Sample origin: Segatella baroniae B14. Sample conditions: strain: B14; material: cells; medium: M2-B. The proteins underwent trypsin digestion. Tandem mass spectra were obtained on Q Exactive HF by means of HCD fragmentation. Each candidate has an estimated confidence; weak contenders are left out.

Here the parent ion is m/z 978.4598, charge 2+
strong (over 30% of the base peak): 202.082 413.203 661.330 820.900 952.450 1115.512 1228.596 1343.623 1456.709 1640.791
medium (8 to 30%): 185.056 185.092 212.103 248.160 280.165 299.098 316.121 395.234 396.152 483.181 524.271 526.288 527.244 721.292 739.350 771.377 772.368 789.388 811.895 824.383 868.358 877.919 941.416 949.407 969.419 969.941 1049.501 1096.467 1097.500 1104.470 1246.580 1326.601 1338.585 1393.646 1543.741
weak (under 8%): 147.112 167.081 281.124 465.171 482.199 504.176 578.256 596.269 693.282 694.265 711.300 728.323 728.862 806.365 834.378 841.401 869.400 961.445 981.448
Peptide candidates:
1. SNNPSLDIYYQHEFTK - almost certain
Theoretical neutral mass: 1954.9061 Da
Error: -0.5 ppm
Matched intensity: 80%
Backbone bonds with an ion: 13 of 15
Protein: Uncharacterized protein (PBR_0808, D8E0I3)
Residues: 350-365
Species: Segatella baroniae
Precursor neutral mass: 1954.905 Da
Order not shown by the fragments: S1-N2, E13-F14
Labelled peaks: 1115.512 (y(8)), 1343.623 (y(10)), 1640.791 (y(13)), 820.900 (y(13)^2), 952.450 (y(7)), 661.330 (y(5)), 202.082 (b(2)), 1228.596 (y(9)), 413.203 (internal PSLD), 1456.709 (y(11)), 1543.741 (y(12)), 789.388 (y(6)), 772.368 (y(12)^2), 524.271 (y(4)), 316.121 (b(3)), 185.056 (b(2)-NH3), 299.098 (b(3)-NH3), 877.919 (y(14)^2), 248.160 (y(2)), 483.181 (b(5)-NH3), 185.092 (internal PS), 526.288 (internal PSLDI), 771.377 (y(6)-H2O), 811.895 (y(13)-H2O^2), 1326.601 (y(10)-NH3), 396.152 (b(4)-NH3), 212.103 (internal NP), 824.383 (b(8)-NH3), 969.941 (precursor-NH3^2), 1097.500 (y(8)-H2O), 869.400 (y(14)-NH3^2), 841.401 (b(8)), 482.199 (b(5)-H2O), 728.323 (b(7)), 728.862 (y(11)^2), 147.112 (y(1)), 596.269 (b(6)-NH3), 167.081 (internal PS-H2O)
Probably co-isolated: MEQDLPHYSDANFTMR, 2+, precursor 977.92. Ions: 504.176 (b(4)), 739.350 (y(6)), 941.416 (y(8)), 1104.470 (y(9)), 1338.585 (y(11))